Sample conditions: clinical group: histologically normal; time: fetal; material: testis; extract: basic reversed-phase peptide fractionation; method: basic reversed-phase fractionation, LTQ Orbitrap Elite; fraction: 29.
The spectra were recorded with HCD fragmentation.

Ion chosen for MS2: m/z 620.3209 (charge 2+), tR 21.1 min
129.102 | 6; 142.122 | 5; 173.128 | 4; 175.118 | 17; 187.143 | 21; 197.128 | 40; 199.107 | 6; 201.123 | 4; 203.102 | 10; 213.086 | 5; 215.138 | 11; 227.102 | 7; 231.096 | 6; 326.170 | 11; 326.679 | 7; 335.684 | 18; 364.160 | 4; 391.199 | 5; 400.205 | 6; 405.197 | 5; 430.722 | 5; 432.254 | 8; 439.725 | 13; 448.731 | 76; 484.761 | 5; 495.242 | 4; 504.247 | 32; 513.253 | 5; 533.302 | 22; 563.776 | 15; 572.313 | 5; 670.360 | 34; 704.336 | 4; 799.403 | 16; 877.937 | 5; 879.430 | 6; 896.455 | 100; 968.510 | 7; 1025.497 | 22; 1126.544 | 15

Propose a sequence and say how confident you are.
ITEPEHTKER, 0.99

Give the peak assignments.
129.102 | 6 unknown; 142.122 | 5 unknown; 173.128 | 4 unknown; 175.118 | 17 y_1; 187.143 | 21 a_2; 197.128 | 40 b_2-H2O; 199.107 | 6 int(EP-CO); 201.123 | 4 unknown; 203.102 | 10 int(TE-CO); 213.086 | 5 int(TE-H2O); 215.138 | 11 b_2; 227.102 | 7 int(EP); 231.096 | 6 int(TE); 326.170 | 11 b_3-H2O; 326.679 | 7 y_5-H2O²⁺; 335.684 | 18 y_5²⁺; 364.160 | 4 int(PEH); 391.199 | 5 y_6-H2O²⁺; 400.205 | 6 y_6²⁺; 405.197 | 5 unknown; 430.722 | 5 unknown; 432.254 | 8 y_3; 439.725 | 13 y_7-H2O²⁺; 448.731 | 76 y_7²⁺; 484.761 | 5 unknown; 495.242 | 4 unknown; 504.247 | 32 y_8-H2O²⁺; 513.253 | 5 y_8²⁺; 533.302 | 22 y_4; 563.776 | 15 y_9²⁺; 572.313 | 5 unknown; 670.360 | 34 y_5; 704.336 | 4 unknown; 799.403 | 16 y_6; 877.937 | 5 unknown; 879.430 | 6 y_7-NH3; 896.455 | 100 y_7; 968.510 | 7 unknown; 1025.497 | 22 y_8; 1126.544 | 15 y_9

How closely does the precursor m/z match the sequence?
+1.4 ppm, based on a calculated m/z of 620.3200.

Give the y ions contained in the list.
y1, y3, y4, y5, y6, y7, y8 and y9.